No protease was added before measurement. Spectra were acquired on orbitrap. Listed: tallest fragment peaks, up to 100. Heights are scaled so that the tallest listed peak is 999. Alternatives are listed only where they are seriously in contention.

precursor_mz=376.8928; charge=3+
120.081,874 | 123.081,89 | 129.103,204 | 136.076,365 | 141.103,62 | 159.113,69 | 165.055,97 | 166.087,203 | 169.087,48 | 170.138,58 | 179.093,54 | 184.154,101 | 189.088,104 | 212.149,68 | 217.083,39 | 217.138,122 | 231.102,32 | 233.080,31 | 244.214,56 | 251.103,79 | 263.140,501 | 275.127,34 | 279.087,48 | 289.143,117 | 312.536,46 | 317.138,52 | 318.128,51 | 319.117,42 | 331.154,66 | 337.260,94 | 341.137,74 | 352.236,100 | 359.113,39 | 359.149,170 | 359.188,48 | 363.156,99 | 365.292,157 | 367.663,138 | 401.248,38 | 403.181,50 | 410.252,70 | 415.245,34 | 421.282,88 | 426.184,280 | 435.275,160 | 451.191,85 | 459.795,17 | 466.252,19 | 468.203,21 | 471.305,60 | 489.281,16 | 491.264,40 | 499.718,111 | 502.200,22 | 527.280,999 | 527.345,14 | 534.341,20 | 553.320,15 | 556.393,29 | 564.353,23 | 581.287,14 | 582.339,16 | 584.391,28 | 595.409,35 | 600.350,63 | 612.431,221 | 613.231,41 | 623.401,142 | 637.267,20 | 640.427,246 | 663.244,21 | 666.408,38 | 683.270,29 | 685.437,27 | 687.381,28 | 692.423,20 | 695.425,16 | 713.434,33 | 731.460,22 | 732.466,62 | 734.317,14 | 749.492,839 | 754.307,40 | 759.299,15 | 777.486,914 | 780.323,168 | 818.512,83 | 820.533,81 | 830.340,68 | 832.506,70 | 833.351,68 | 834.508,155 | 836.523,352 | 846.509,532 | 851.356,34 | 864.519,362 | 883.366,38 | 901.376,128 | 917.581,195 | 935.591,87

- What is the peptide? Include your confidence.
  RRLTLHSVF
Match confidence: 95%

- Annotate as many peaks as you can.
  y1 166.087 | b4 527.345 | b5 640.427 | b6 777.486 | b7 864.519 | b5-NH3 623.401 | b7-H2O 846.509 | a5 612.431 | a6 749.492 | a7 836.523 | immonium F 120.081

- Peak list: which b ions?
  b4, b5, b6 and b7.

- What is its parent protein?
  E3 ubiquitin-protein ligase RNF19B (RNF19B, Q6ZMZ0), residues 31 to 39.

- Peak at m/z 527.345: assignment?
  m/z 527.345 is labelled b4, which refers to the first 4 residues (RRLT), charge 1+.